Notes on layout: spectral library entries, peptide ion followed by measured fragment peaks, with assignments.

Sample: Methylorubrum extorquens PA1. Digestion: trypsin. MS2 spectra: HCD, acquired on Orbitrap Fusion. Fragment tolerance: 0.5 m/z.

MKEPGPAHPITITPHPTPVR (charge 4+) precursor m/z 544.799
<pre>
123.20[75]
129.10[419]
147.16[70]
175.13[76] y1
187.16[59]
207.18[94]
235.12[78]
244.08[102] b4++
246.40[81]
260.27[98] b2
286.04[79]
312.11[67]
347.25[83]
354.06[96]
371.14[145] y3
389.17[240] b3
402.15[72]
424.19[91]
432.14[137]
434.68[61]
439.16[82]
449.63[64]
453.00[61]
454.03[61]
460.31[80]
469.12[60] b4-NH3
472.26[117] y4
476.79[68]
507.82[79]
523.89[121]
526.32[80]
527.23[111]
530.39[68]
535.50[841]
536.33[470]
556.21[63]
564.62[82] y16+++
569.30[507] y5
570.36[77] y5 M+1
591.00[92]
596.89[999] y17+++
597.66[80]
601.31[91]
602.73[59]
604.60[108]
627.98[129] b12-H2O++
634.13[323]
641.61[74]
660.47[71]
665.24[170] y12++
666.00[73]
714.40[65]
717.49[133]
724.44[92] y13-H2O++
781.10[74]
795.39[67]
802.65[69]
803.81[158]
832.53[67]
852.39[79]
888.58[115]
889.55[71]
905.57[72]
1018.69[117]
</pre>
Posterior probability: 99%

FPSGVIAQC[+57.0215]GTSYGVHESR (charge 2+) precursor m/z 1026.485
<pre>
262.07[554] y2
314.16[379] b3-H2O
341.09[546]
370.87[333]
389.23[351] b4
427.36[567]
433.13[317]
454.13[701]
460.32[616]
514.32[303]
528.34[999] y4
559.38[342]
560.92[349]
563.19[316]
572.35[366]
601.56[405] b6
628.27[353]
642.55[459]
654.24[392]
669.41[445]
679.14[375]
684.32[796] y6
722.57[457]
723.28[309]
726.52[380] y13++
735.18[345]
753.24[523]
764.15[567]
770.49[593]
776.12[353]
794.33[521]
803.23[550]
820.92[495]
824.37[488]
844.96[335]
857.19[421]
868.16[442]
890.82[639]
895.29[442]
898.37[440]
899.64[323]
902.42[303]
919.22[366]
920.08[493]
921.15[369]
931.35[559]
933.80[412]
936.17[489]
952.97[428] y18++
966.68[378]
972.00[365]
974.67[384]
1004.73[536]
1015.50[451]
1017.90[842] parent-H2O++
1048.62[564]
1083.42[344]
1088.59[388]
1160.82[610]
1252.58[585] y11
1369.67[346]
1380.67[520] y12
1398.70[299]
1451.67[752] y13
</pre>
Posterior probability: 99%

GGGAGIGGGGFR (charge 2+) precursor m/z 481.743
<pre>
115.20[39] b2
127.18[40]
129.03[51]
132.23[20]
141.13[44]
143.08[33]
145.07[39]
157.14[20]
158.20[26]
171.25[19]
172.03[138] b3
173.23[21]
175.22[42] y1
183.19[23]
197.15[20]
198.10[62]
199.07[19]
211.14[19]
215.09[167] a4
229.03[39]
230.13[26]
240.02[41]
243.17[92] b4
254.13[24]
255.13[48]
271.12[34]
272.12[104] a5
282.11[22] b5-H2O
283.22[28]
300.06[182] b5
301.11[17]
311.12[134]
312.15[21]
328.19[25]
332.17[45]
348.11[36]
367.19[24]
368.11[119]
379.23[22] y3
385.17[211] a6
386.04[26]
395.15[81] b6-H2O
396.25[20] b6-H2O M+1
413.14[26] b6
415.88[25]
436.15[48] y4
442.17[36]
449.99[43]
452.29[20] b7-H2O
472.79[110] parent-H2O++
484.55[18]
493.26[124] y5
494.23[42] y5 M+1
532.22[26]
533.36[43]
550.26[999] y6
551.31[216] y6 M+1
578.55[30]
584.61[18]
663.43[146] y7
664.44[42] y7 M+1
685.35[18]
720.39[350] y8
721.45[97] y8 M+1
</pre>
Posterior probability: 99%

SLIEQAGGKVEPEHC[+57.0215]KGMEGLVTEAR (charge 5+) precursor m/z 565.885
<pre>
129.29[216]
143.18[114]
157.11[142] y1-H2O
171.15[145]
173.18[999] a2
201.08[282] b2
215.07[208]
242.03[152]
243.08[231]
246.14[324] y2
329.23[132]
371.25[132]
375.13[165] y3
421.09[124]
442.27[130]
476.24[568] y4
478.26[117]
491.72[146]
524.27[190]
525.22[152]
535.15[255]
544.62[119]
557.08[488] b11++
557.96[268]
560.27[273]
575.38[270] y5
576.38[142]
582.95[165]
588.35[162]
593.09[159]
604.35[120]
624.79[138]
626.61[172]
632.12[230]
641.11[152]
646.39[126]
657.30[122]
675.34[201]
677.72[201]
684.62[144]
689.56[252]
717.33[304]
728.48[195]
732.64[127]
741.65[129]
742.77[161]
745.34[158] y7
746.33[163]
752.66[267]
756.41[117] b8
763.13[129]
775.56[188]
776.59[156]
777.38[131]
783.13[200]
789.22[277]
790.25[245]
832.61[302]
838.56[278]
858.08[256]
905.37[142]
922.42[133] y16++
969.66[137]
1064.40[141] y19++
</pre>
Posterior probability: 99%